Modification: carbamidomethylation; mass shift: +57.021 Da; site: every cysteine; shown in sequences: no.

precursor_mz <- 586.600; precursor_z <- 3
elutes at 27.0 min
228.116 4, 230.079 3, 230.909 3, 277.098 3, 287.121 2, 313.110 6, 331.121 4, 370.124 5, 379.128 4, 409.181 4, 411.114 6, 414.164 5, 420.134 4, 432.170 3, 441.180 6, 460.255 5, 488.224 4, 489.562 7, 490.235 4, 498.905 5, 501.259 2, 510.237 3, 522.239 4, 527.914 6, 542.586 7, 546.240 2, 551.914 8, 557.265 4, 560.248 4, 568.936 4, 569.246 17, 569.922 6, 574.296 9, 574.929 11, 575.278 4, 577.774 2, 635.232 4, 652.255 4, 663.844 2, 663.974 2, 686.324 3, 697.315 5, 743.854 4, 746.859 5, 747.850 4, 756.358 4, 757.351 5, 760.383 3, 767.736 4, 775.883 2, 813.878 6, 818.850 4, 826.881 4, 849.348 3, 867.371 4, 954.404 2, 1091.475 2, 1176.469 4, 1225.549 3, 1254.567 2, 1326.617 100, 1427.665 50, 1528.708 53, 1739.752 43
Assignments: none
Proposed peptide: no peptide assigned
Neutral mass: 1756.778 Da

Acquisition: Biological source: Flavobacterium johnsoniae. The sample: medium: CYE medium. Enzyme: trypsin. The experiment used timsTOF Pro as its mass spectrometer.